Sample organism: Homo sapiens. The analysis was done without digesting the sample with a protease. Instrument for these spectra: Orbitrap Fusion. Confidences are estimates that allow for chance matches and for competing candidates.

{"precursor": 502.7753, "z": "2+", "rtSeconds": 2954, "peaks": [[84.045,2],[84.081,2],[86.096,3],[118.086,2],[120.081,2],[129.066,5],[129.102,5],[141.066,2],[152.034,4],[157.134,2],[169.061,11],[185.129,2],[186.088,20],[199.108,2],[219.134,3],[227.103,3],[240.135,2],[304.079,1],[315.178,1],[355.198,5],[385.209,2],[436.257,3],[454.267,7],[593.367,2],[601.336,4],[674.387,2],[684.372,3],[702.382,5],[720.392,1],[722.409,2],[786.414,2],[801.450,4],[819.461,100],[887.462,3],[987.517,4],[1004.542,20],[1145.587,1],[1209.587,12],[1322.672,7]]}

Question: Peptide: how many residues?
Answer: A total of 9 residues.

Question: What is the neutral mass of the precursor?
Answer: Using (m/z − 1.00728) × 2, the mass is 1003.536 Da.

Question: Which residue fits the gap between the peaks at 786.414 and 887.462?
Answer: Observed difference: 101.048. Matching residue: threonine (T). Residue mass: 101.048.

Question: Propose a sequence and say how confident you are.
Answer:
1) GQPEKVFTV (99%)

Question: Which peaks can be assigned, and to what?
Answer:
E-H2O immonium 84.045
K-NH3 immonium 84.081
y1 118.086
F immonium 120.081
b2-NH3 169.061
b2 186.088
internal-PE-CO 199.108
y2 219.134
internal-PE 227.103
internal-PEK 355.198
internal-PEKV 454.267
y5 593.367
internal-PEKVF 601.336
internal-PEKVFT 702.382
y6 722.409
b7 786.414
y7-H2O 801.450
y7 819.461
b8 887.462
p 1004.542